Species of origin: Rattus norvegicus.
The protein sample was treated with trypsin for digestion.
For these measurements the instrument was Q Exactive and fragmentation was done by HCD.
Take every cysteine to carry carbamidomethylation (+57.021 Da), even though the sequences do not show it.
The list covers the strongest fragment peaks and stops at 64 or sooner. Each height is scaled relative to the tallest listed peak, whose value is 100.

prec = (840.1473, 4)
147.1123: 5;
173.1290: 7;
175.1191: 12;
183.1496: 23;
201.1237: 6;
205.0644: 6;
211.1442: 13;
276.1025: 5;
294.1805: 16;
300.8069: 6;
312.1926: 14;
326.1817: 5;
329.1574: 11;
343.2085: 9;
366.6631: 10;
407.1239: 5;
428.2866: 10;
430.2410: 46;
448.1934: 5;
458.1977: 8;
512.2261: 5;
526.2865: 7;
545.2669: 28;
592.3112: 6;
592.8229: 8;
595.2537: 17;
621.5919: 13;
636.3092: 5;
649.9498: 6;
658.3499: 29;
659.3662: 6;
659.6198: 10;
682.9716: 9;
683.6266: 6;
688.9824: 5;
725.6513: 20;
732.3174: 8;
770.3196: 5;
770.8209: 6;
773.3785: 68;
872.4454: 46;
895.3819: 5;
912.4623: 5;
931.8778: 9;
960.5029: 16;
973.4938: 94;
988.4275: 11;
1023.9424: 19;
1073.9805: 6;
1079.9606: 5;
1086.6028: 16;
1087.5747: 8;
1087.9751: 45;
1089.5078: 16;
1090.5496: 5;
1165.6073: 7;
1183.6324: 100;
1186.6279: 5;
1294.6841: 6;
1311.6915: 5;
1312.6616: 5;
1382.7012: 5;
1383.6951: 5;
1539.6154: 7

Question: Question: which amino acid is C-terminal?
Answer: R = arginine.

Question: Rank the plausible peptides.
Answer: RGDEHHYQCQVEHEGLAQPLTVDLDSPAR
Reliability: almost certain, 99%

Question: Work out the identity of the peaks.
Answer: 173.1290 is internal TV-CO, 175.1191 is y1, 183.1496 is internal PL-CO, 201.1237 is internal TV, 211.1442 is internal PL, 294.1805 is internal PLT-H2O, 312.1926 is internal PLT, 326.1817 is y3-NH3, 329.1574 is b3, 343.2085 is y3, 366.6631 is b6^2+, 430.2410 is y4, 448.1934 is b7^2+, 458.1977 is b4, 512.2261 is b8^2+, 526.2865 is internal PLTVD, 545.2669 is y5, 592.3112 is y11^2+, 595.2537 is b5, 621.5919 is b15^3+, 658.3499 is y6, 682.9716 is b17^3+, 725.6513 is b18^3+, 732.3174 is b6, 770.3196 is b12^2+, 770.8209 is b12^2+ iso1, 773.3785 is y7, 872.4454 is y8, 895.3819 is b7, 931.8778 is b15^2+, 973.4938 is y9, 988.4275 is b16^2+, 1023.9424 is b17^2+, 1087.9751 is b18^2+, 1165.6073 is y11-H2O, 1183.6324 is y11, 1311.6915 is y12

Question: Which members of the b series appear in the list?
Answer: b3, b4, b5, b6, b7, b8, b12, b15, b16, b17 and b18.